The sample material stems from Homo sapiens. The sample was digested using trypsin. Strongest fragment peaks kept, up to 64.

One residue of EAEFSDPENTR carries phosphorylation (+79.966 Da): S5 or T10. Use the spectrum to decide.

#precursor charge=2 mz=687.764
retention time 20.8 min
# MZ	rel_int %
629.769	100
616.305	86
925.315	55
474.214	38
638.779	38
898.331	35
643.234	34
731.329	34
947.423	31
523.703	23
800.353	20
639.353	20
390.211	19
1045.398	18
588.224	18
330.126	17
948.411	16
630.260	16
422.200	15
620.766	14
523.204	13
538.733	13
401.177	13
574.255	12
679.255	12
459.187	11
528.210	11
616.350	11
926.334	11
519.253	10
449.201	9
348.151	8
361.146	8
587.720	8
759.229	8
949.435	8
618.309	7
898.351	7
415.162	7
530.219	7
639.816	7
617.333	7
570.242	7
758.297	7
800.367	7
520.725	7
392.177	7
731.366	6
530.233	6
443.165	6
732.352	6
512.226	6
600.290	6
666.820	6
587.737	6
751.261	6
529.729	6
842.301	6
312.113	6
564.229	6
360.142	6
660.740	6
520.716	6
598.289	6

Position of the modification: S5. Written out: EAEFS(ph)DPENTR. Putting the modification on S5 matches y3 at 390.211, y5 at 616.305 and y6 at 731.329; putting it on T10 does not.

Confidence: confident
Explained peaks: {"y5": 616.305, "y8-H3PO4 2+": 474.214, "precursor-H3PO4 2+": 638.779, "y7": 898.331, "y6": 731.329, "y8-H3PO4": 947.423, "y7-H3PO4": 800.353, "y3": 390.211, "y8": 1045.398, "b3": 330.126, "y8 2+": 523.204, "y9-H3PO4 2+": 538.733, "y10-H3PO4 2+": 574.255, "precursor-NH3 2+": 679.255, "b4-H2O": 459.187, "y4": 519.253, "y9 2+": 587.720, "b6": 759.229, "b7-H3PO4": 758.297, "y5-H2O": 598.289}